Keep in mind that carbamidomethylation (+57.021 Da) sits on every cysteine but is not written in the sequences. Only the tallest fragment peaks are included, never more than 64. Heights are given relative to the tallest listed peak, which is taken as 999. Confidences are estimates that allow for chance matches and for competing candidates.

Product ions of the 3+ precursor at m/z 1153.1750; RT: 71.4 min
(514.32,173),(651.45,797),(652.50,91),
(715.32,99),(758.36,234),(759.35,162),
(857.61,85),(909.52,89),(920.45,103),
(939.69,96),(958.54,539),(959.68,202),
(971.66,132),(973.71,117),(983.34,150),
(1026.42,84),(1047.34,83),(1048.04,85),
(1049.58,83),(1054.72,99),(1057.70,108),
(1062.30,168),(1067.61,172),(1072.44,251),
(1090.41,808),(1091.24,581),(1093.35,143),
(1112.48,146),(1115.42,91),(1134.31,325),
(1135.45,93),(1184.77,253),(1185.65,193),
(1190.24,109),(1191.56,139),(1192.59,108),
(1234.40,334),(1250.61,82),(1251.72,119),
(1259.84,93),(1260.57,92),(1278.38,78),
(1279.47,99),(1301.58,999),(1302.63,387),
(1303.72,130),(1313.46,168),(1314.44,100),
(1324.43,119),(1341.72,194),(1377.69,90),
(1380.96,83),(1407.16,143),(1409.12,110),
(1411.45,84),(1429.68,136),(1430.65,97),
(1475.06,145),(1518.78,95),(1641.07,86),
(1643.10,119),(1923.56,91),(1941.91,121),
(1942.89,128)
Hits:
- SDGGSGADWSAVTSSQFDWSQPM(ox)VTVDEEPLR - high
PTMs: oxidation on M23
Formula: C147H217N39O56S
Error: -0.6 ppm
Matched intensity: 69%
Backbone bonds with an ion: 16 of 31
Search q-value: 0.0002
Protein: DmX-like protein 2 (Dmxl2, Q8BPN8)
Position in protein: 1943-1974
Species: Mus musculus
Measured neutral mass: 3456.503 Da
Peak assignments:
(514.32,173) y4,(651.45,797) y11++,(652.50,91) n/a,
(715.32,99) y12++,(758.36,234) y6,(759.35,162) n/a,
(857.61,85) n/a,(909.52,89) y15++,(920.45,103) b10,
(939.69,96) n/a,(958.54,539) y8,(959.68,202) y8 13C,
(971.66,132) b19++,(973.71,117) n/a,(983.34,150) y16++,
(1026.42,84) n/a,(1047.34,83) y17++,(1048.04,85) n/a,
(1049.58,83) n/a,(1054.72,99) n/a,(1057.70,108) y9,
(1062.30,168) n/a,(1067.61,172) n/a,(1072.44,251) b12-H2O,
(1090.41,808) b12,(1091.24,581) b12 13C,(1093.35,143) n/a,
(1112.48,146) n/a,(1115.42,91) n/a,(1134.31,325) y19++,
(1135.45,93) n/a,(1184.77,253) y20++,(1185.65,193) n/a,
(1190.24,109) n/a,(1191.56,139) b13,(1192.59,108) b13 13C,
(1234.40,334) y21++,(1250.61,82) b24++,(1251.72,119) n/a,
(1259.84,93) n/a,(1260.57,92) b14-H2O or y22-H2O++,(1278.38,78) b14,
(1279.47,99) n/a,(1301.58,999) y11,(1302.63,387) y11 13C,
(1303.72,130) n/a,(1313.46,168) y23++,(1314.44,100) n/a,
(1324.43,119) n/a,(1341.72,194) b26-H2O++,(1377.69,90) n/a,
(1380.96,83) n/a,(1407.16,143) n/a,(1409.12,110) n/a,
(1411.45,84) n/a,(1429.68,136) y12,(1430.65,97) y12 13C,
(1475.06,145) n/a,(1518.78,95) y27-H2O++,(1641.07,86) n/a,
(1643.10,119) n/a,(1923.56,91) n/a,(1941.91,121) b19,
(1942.89,128) b19 13C

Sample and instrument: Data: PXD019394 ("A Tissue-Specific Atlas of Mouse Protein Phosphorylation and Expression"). Sampled organism(s): Mus musculus. Proteolysis: trypsin. Instrument: LTQ Orbitrap (fragmentation by CID). MS2 resolution: low (0.5 m/z tolerance).